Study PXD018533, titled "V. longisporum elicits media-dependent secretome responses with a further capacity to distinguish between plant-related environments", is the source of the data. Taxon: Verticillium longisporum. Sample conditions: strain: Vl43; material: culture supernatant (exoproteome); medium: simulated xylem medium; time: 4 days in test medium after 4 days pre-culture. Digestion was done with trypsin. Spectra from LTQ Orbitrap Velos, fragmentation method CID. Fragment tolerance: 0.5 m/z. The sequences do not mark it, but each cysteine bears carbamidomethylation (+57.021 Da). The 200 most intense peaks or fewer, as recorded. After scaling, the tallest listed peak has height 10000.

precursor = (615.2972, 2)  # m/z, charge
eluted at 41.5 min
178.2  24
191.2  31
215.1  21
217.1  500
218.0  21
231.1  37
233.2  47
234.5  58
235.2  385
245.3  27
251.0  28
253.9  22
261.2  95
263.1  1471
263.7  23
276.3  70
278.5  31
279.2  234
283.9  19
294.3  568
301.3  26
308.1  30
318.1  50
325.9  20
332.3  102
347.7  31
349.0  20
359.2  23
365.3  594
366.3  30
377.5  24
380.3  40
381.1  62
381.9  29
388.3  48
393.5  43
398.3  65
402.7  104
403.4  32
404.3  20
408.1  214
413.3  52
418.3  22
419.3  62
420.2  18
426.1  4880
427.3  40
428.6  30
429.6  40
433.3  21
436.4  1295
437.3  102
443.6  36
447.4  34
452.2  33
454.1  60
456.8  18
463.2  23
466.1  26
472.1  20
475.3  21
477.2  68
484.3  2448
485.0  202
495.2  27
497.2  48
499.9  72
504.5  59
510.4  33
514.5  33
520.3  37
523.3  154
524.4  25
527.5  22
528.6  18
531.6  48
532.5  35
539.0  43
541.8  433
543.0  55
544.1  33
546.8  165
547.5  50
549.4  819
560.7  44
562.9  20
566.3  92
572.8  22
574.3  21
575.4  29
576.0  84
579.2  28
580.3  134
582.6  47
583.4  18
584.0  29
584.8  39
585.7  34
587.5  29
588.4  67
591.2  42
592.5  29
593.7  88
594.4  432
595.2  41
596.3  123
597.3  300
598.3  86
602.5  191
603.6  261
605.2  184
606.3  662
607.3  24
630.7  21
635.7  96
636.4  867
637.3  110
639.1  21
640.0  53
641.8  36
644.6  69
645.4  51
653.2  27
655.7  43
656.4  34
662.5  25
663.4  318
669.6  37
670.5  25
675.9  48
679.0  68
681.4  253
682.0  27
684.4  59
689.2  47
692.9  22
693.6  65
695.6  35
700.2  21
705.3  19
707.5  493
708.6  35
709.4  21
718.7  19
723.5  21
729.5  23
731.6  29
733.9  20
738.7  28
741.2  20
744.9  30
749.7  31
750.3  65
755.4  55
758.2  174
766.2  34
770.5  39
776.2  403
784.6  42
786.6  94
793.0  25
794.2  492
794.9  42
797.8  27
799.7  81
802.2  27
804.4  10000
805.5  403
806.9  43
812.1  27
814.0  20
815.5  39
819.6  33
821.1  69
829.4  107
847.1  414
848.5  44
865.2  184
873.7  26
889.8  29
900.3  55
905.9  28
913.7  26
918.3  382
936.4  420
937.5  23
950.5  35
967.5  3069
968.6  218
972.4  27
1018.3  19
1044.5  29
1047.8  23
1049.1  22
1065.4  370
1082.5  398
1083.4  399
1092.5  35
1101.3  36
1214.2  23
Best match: FDM[Dioxidation]PASIAAFK
Certainty: probable
Formula: C56H84N12O17S | Theoretical neutral mass: 1228.5798 Da | Share of listed intensity explained: 77% | Cleavages seen: 10 of 10 | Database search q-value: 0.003 | Residues whose order the peaks leave open: none
Ion assignments: 294.3 is y2+ +FK | 365.3 is y3+ +A | 436.4 is y4+ +A | 549.4 is y5+ +I | 636.4 is y6+ +S | 707.5 is y7+ +A | 804.4 is y8+ +P | 967.5 is y9+ +M[Dioxidation] | 484.3 is y9++ | 1082.5 is y10+ +D | 541.8 is y10++ | 263.1 is b2+ +FD | 426.1 is b3+ +M[Dioxidation] | 594.4 is b5+ +PA | 681.4 is b6+ +S | 794.2 is b7+ +I | 936.4 is b9+ +AA | 1083.4 is b10+ +F | 408.1 is b3-H2O+ | 663.4 is b6-H2O+ | 776.2 is b7-H2O+ | 918.3 is b9-H2O+ | 235.2 is a2+ | 606.3 is parent-H2O++ | 366.3 is y3+ M+1 | 427.3 is b3+ M+1 | 437.3 is y4+ M+1 | 595.2 is b5+ M+1 | 637.3 is y6+ M+1 | 708.6 is y7+ M+1 | 805.5 is y8+ M+1 | 937.5 is b9+ M+1 | 968.6 is y9+ M+1